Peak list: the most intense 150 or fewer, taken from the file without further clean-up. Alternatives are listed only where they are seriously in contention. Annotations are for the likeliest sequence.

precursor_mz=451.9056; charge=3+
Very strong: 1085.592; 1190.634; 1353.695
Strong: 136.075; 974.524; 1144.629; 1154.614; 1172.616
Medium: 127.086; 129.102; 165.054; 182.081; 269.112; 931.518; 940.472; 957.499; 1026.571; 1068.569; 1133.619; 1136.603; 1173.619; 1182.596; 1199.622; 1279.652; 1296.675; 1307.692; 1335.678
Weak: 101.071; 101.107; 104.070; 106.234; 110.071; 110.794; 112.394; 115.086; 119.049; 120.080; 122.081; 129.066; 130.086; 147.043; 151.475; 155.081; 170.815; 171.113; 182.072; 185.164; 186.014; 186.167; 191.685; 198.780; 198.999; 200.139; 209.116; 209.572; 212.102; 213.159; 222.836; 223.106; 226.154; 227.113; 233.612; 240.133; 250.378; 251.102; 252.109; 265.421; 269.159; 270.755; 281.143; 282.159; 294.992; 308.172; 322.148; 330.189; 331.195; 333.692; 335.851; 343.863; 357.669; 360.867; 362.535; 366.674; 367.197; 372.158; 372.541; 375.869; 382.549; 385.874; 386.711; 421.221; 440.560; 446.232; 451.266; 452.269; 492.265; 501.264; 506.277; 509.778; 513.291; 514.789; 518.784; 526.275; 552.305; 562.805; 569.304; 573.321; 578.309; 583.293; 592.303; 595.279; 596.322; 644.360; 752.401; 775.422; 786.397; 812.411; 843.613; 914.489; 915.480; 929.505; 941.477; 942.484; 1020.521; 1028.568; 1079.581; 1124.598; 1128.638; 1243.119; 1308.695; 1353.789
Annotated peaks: 182.081 is y_1, 269.112 is y_2, 1199.622 is y_10, 1296.675 is y_11, 155.081 is b_2, 212.102 is b_3, 333.692 is b_7^2, 957.499 is b_9, 1085.592 is b_10, 1172.616 is b_11, 251.102 is y_2-H2O, 1124.598 is y_9-H2O, 562.805 is y_9-H2O^2, 1182.596 is y_10-NH3, 1279.652 is y_11-NH3, 492.265 is b_6-H2O, 812.411 is b_8-NH3, 940.472 is b_9-NH3, 1068.569 is b_10-NH3, 1154.614 is b_11-H2O, 127.086 is a_2, 929.505 is a_9, 1144.629 is a_11, 446.232 is p-NH3^3, 1353.695 is p, 129.066 is int(GA), 101.071 is imm Q, 101.107 is imm K, 136.075 is imm Y, 941.477 is b_9-NH3 M+1, 942.484 is b_9-NH3 M+2, 1173.619 is b_11 M+1
Interpretation: GPGARARYQKSY [99%]
Chemical formula: C59H92N20O17
Precursor error: +0.0 ppm
Cleavages seen: 7 of 11
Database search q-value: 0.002
Protein match: Small ribosomal subunit protein uS9 (RPS16, P62249)
Position in protein: 134-145
Precursor neutral mass: 1352.695 Da
Order taken from the database: A4-R7, Y8-Q9

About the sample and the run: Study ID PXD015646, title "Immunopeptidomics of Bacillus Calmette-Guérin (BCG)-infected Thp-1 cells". The study looks for mycobacterial peptides presented by HLA molecules on THP-1 macrophages infected with BCG, to find new tuberculosis vaccine antigens. HLA class I (W6/32) peptides were eluted from infected cells under several conditions (live or heat-killed BCG, with or without IFN-gamma plus anti-IL10, harvested at 1 or 7 days). Each sample was split into two HPLC fraction pools. Sample details: organism: Homo sapiens infected with Mycobacterium bovis BCG; strain: THP-1; material: macrophage-like cells (PMA-differentiated); treatment: infection with BCG-GFP; extract: HLA class I-bound peptides (W6/32 immunoprecipitation); fraction: pooled odd HPLC fractions. Sample preparation did not include digestion with a protease. The mass spectrometer used for acquisition was Orbitrap Fusion Lumos.